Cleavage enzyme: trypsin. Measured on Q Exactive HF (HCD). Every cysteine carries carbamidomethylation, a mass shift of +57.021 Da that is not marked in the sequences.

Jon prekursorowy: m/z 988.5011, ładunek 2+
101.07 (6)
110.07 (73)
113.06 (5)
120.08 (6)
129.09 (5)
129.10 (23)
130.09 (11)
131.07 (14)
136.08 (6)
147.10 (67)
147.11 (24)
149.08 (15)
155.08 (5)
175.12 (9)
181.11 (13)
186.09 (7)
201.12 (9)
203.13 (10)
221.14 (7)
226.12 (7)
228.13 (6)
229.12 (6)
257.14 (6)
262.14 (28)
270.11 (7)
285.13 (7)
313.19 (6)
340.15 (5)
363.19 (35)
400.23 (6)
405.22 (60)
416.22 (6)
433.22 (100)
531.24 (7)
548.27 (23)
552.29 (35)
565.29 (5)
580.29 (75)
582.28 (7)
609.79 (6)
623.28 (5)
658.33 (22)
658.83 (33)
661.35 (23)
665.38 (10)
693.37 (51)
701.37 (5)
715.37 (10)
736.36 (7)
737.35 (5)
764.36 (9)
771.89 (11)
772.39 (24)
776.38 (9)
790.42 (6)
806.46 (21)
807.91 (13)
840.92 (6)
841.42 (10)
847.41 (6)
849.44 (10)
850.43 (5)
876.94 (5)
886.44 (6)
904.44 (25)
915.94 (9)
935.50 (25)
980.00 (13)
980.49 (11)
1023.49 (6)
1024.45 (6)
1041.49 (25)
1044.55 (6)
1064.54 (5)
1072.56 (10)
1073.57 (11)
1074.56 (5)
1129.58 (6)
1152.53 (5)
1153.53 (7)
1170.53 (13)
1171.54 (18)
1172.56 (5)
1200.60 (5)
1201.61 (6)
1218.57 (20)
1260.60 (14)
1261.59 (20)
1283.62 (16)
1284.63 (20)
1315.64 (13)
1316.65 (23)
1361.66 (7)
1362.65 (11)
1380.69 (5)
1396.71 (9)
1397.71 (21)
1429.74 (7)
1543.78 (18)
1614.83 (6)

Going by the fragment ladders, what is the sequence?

With m/z 988.5011 and charge 2+, the precursor has a neutral mass of 1974.988 Da.

In the y series, reading runs from the C-terminus and begins at water plus a proton (19.018):
y1 147.11: +128.09 = K
y2 262.14: +115.03 = D
y3 363.19: +101.05 = T
y5 548.27: +185.08 = tentatively A + N, or G + Q, order unknown
y6 661.35: +113.08 = L/I
y7 776.38: +115.03 = D
y8 847.41: +71.03 = A
y9 904.44: +57.03 = G
y10 1041.49: +137.05 = H
y11 1170.53: +129.04 = E
y12 1283.62: +113.09 = L/I
y13 1396.71: +113.09 = L/I
y14 1543.78: +147.07 = F
Subtract the last y ion from the whole peptide (MH+): 432.21 = a stretch that the mass alone does not identify

b series, read from the N-terminus, starting from a proton (1.007):
b ion 433.22: +432.21 = a stretch that the mass alone does not identify
b ion 580.29: +147.07 = F
b ion 693.37: +113.08 = L/I
b ion 806.46: +113.09 = L/I
b ion 935.50: +129.04 = E
b ion 1072.56: +137.06 = H
b ion 1129.58: +57.02 = G
b ion 1315.64: +186.06 = tentatively W, or A + D, or E + G, order unknown

Putting the steps together: [432.21 Da]FLLEHGADL[185.08 Da]TDK. This is not a full sequence. Read L as L or I.

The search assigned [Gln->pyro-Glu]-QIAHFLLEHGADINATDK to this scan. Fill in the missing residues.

432.21: [Gln->pyro-Glu]-QIAH, 432.212 by calculation
185.08: NA, 185.080 by calculation
Whole peptide: calculated 1974.980 Da, measured 1974.988.

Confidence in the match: confident
Peaks accounted for:
y1: 147.11
y2: 262.14
y3: 363.19
y5: 548.27
y6: 661.35
y7: 776.38
y8: 847.41
y9: 904.44
y10: 1041.49
y11: 1170.53
y12: 1283.62
y13: 1396.71
y14: 1543.78
y14++: 772.39
y15++: 840.92
b4: 433.22
b5: 580.29
b6: 693.37
b7: 806.46
b8: 935.50
b9: 1072.56
b10: 1129.58
b10++: 565.29
b12: 1315.64
b12++: 658.33
b14++: 771.89
y1-H2O: 129.10
y1-NH3: 130.09
y4-H2O: 416.22
y5-NH3: 531.24
y10-H2O: 1023.49
y11-H2O: 1152.53
a4: 405.22
a5: 552.29
a6: 665.38
int NA: 186.09
int DI-CO: 201.12
int IN: 228.13
int DI: 229.12
int HF-CO: 257.14
int HF: 285.13
imm(Q): 101.07
imm(H): 110.07
imm(F): 120.08
b12++ isotope: 658.83
y15++ isotope: 841.42
b9 isotope: 1073.57
y11-H2O isotope: 1153.53
y11 isotope: 1171.54
y12 isotope: 1284.63